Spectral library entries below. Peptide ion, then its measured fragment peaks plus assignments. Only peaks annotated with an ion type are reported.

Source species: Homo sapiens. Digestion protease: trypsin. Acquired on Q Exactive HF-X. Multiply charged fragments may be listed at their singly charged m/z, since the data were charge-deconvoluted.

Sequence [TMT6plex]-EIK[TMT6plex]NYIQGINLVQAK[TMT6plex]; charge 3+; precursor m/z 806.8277
101.071 / 712 Imm-Q
102.055 / 1725 Imm-E
136.076 / 1833 Imm-Y
230.171 / 10000 whole tag
331.219 / 1021 a1
359.214 / 3372 b1
376.277 / 3696 y1
447.314 / 3064 y2
558.346 / 1020 y3-NH3
575.373 / 3830 y3
674.442 / 1889 y4
787.527 / 744 y5
829.557 / 699 b3
901.571 / 1377 y6
943.599 / 2829 b4
1071.677 / 711 y8
1078.669 / 4524 a5
1106.665 / 6273 b5
1191.753 / 1999 a6
1219.749 / 3517 b6
1319.812 / 727 a7
1347.806 / 4491 b7
1404.829 / 6139 b8
1489.919 / 1216 a9
1517.913 / 2247 b9
1631.957 / 4670 b10
1745.047 / 1025 b11
Confidence: 99%

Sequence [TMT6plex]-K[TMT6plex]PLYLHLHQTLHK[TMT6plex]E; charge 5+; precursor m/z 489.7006
101.071 / 294 Imm-Q
102.055 / 347 Imm-E
110.072 / 10000 Imm-H
136.076 / 783 Imm-Y
183.150 / 225 internal PL-CO
211.145 / 199 internal PL
212.104 / 178 internal QT-H2O
223.156 / 565 internal LH-CO
230.114 / 148 internal QT
230.171 / 5850 whole tag
251.151 / 972 internal LH
266.126 / 497 internal HQ
379.210 / 157 internal LHQ
480.258 / 176 internal LHQT
483.784 / 215 y6-H2O²⁺
505.320 / 2358 y2
559.435 / 929 a1
587.430 / 1036 b1
642.379 / 2041 y3
755.465 / 371 y4
769.572 / 726 a3
797.567 / 1899 b3
856.512 / 593 y5
932.636 / 1689 a4
960.632 / 4370 b4
967.545 / 387 y6-NH3
984.571 / 439 y6
1045.721 / 949 a5
1073.716 / 4204 b5
1121.629 / 1329 y7
1182.781 / 869 a6
1210.776 / 2639 b6
1234.714 / 293 y8
1323.861 / 981 b7
1371.766 / 202 y9
1432.925 / 930 a8
1460.920 / 1122 b8
1560.986 / 154 a9
1588.979 / 934 b9
1672.014 / 1613 b10-H2O
1690.027 / 387 b10
Confidence: 99%

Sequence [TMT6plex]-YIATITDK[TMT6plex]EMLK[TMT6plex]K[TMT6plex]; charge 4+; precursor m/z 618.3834
102.055 / 183 Imm-E
136.076 / 1318 Imm-Y
230.171 / 8283 whole tag
268.166 / 218 internal IAT-H2O
286.177 / 176 internal IAT
365.239 / 1090 a1
376.276 / 2028 y1
393.234 / 2819 b1
478.324 / 374 a2
506.319 / 1506 b2
577.356 / 1174 b3
678.405 / 1094 b4
733.536 / 646 y2
791.490 / 208 b5
846.620 / 458 y3
977.663 / 211 y4
1007.565 / 844 b7
1106.704 / 697 y5
1463.963 / 3653 y6
1465.875 / 193 a9
1493.866 / 247 b9
1578.995 / 244 y7
1680.038 / 812 y8
1894.167 / 845 y10
1965.207 / 1836 y11
2078.292 / 1656 y12
2470.517 / 10000 prec
Confidence: 99%